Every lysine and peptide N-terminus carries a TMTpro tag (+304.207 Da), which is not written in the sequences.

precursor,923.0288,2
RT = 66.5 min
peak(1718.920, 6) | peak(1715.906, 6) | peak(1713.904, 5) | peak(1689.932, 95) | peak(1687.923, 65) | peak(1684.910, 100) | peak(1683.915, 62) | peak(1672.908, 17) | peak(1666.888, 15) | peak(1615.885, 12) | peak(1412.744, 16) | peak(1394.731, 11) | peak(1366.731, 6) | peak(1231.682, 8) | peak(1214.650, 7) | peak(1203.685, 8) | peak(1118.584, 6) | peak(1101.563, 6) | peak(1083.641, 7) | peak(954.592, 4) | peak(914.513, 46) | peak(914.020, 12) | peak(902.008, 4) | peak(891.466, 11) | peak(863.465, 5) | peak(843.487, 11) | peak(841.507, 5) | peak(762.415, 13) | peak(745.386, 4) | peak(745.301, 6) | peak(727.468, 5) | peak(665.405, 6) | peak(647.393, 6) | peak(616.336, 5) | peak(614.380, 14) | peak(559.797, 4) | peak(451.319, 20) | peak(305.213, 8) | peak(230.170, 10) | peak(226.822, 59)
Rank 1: WRDEINIYK, near certain, 99%
Mods: only the fixed ones | Calculated monoisotopic mass: 1844.0442 Da | Bonds covered: 7 of 8 | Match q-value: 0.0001 | Protein match: Serine protein kinase (prkA, Q6MR70) | Neutral mass: 1844.043 Da | Residues whose order the peaks leave open: W1-R2
Peak identities:
peak(1718.920, 6) none | peak(1715.906, 6) none | peak(1713.904, 5) none | peak(1689.932, 95) none | peak(1687.923, 65) none | peak(1684.910, 100) none | peak(1683.915, 62) none | peak(1672.908, 17) none | peak(1666.888, 15) none | peak(1615.885, 12) none | peak(1412.744, 16) none | peak(1394.731, 11) b8 | peak(1366.731, 6) a8 | peak(1231.682, 8) b7 | peak(1214.650, 7) b7-17 | peak(1203.685, 8) none | peak(1118.584, 6) b6 | peak(1101.563, 6) b6-17 | peak(1083.641, 7) y6 | peak(954.592, 4) y5 | peak(914.513, 46) p-17^2 | peak(914.020, 12) p-18^2 | peak(902.008, 4) none | peak(891.466, 11) b4 | peak(863.465, 5) a4 | peak(843.487, 11) none | peak(841.507, 5) y4 | peak(762.415, 13) b3 | peak(745.386, 4) b3-17 | peak(745.301, 6) none | peak(727.468, 5) y3 | peak(665.405, 6) none | peak(647.393, 6) b2 | peak(616.336, 5) b7^2 | peak(614.380, 14) y2 | peak(559.797, 4) b6^2 | peak(451.319, 20) y1 | peak(305.213, 8) intact tag | peak(230.170, 10) none | peak(226.822, 59) none

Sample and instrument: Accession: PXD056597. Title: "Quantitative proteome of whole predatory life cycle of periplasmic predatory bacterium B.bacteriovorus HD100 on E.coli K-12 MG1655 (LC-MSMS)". The sample was sourced from Bdellovibrio bacteriovorus HD100. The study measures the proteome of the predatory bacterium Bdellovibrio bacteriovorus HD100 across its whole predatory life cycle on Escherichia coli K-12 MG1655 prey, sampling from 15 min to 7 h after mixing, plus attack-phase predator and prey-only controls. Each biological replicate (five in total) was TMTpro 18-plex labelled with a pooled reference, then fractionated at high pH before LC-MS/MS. Conditions of this sample: strain: HD100 and K-12 MG1655; material: cell pellet; genotype: wild type; medium: Ca/HEPES buffer. Proteins were proteolysed with trypsin. Instrument for these spectra: Orbitrap Fusion Lumos.